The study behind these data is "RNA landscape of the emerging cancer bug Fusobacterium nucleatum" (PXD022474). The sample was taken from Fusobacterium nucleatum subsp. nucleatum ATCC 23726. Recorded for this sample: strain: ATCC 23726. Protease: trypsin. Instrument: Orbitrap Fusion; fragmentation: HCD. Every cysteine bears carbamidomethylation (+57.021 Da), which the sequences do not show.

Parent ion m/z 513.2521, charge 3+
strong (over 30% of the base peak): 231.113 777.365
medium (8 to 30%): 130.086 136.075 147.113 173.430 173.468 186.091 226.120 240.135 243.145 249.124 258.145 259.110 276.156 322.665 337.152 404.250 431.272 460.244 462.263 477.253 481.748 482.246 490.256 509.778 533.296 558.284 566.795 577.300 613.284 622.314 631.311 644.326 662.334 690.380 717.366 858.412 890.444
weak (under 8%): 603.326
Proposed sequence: EFENKLDEEKEK
Confidence: confident, 99%
PTMs: none | From protein: Ribonuclease Y (rny, Q8RHT2) | Position in protein: 165-176 | Observed mass: 1536.734 Da
Peak identities:
  147.113 y1 +K
  276.156 y2 +E
  404.250 y3 +K
  533.296 y4 +E
  662.334 y5 +E
  777.365 y6 +D
  890.444 y7 +L
  509.778 y8^2 +K
  566.795 y9^2 +N
  631.311 y10^2 +E
  130.086 y1-17
  258.145 y2-18
  644.326 y5-18
  322.665 y5-18^2
  558.284 y9-17^2
  622.314 y10-18^2
  259.110 b2-18
  858.412 b7-18
  249.124 a2
  243.145 int. NK